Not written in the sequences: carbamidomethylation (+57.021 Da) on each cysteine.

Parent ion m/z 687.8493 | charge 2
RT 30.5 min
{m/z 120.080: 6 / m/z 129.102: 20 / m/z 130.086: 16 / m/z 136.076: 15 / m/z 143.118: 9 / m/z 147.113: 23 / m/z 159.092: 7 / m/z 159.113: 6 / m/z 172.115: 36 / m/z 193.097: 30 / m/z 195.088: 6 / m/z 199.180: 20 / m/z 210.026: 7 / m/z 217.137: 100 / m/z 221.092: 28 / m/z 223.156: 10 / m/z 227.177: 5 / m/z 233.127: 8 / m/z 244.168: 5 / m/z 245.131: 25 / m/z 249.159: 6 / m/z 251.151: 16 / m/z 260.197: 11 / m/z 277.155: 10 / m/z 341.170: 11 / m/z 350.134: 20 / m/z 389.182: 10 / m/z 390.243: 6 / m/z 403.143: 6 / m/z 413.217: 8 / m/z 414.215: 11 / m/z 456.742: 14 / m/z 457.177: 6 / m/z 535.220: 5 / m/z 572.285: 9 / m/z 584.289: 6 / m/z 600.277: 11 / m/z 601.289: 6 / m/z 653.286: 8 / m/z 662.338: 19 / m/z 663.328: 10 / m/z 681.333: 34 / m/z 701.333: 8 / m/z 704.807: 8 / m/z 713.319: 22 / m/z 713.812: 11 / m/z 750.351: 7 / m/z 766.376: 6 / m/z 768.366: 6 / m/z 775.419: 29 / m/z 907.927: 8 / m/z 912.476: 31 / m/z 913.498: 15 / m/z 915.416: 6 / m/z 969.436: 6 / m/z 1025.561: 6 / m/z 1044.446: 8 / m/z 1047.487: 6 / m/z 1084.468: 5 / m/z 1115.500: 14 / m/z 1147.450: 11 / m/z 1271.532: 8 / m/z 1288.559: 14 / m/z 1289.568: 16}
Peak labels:
| m/z | ion |
|---|---|
| 147.113 | y1 |
| 260.197 | y2 |
| 662.338 | y6 |
| 775.419 | y7 |
| 912.476 | y8 |
| 456.742 | y8++ |
| 1025.561 | y9 |
| 221.092 | b2 |
| 350.134 | b3 |
| 600.277 | b5 |
| 915.416 | b8 |
| 1115.500 | b10 |
| 129.102 | y1-H2O |
| 130.086 | y1-NH3 |
| 193.097 | a2 |
| 572.285 | a5 |
| 403.143 | int. SDEA |
| 136.076 | imm. Y |
Possible peptides:
- GYEIHISDEALK, 99%
Elemental formula: C61H95N15O21
Calculated monoisotopic mass: 1373.6827 Da
Mass error: +1.0 ppm
Bonds covered: 8 of 11
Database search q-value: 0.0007
Measured neutral mass: 1373.684 Da
Residues whose order the peaks leave open: G1-Y2, S7-D8, E9-A10
Likely also present: MIIYLHGFDSNSPGNHEK/3 at m/z 686.99, with b2 245.131, y3 413.217, y6 681.333, y7 768.366, y9 969.436, y10 1084.468, y12 1288.559

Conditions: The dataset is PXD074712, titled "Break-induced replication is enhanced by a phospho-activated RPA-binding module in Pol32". The study's record names Escherichia coli and Saccharomyces cerevisiae. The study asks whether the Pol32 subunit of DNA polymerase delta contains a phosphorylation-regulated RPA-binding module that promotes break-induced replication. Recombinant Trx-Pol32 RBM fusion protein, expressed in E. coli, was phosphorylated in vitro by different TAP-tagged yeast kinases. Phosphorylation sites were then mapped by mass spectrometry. Recorded for this sample: material: recombinant Trx-Pol32 RBM (aa 248-264) fusion protein expressed in E. coli; treatment: in vitro kinase reaction with TAP-tagged Rim11. The proteins underwent trypsin digestion. These are HCD spectra acquired on Orbitrap Exploris 480.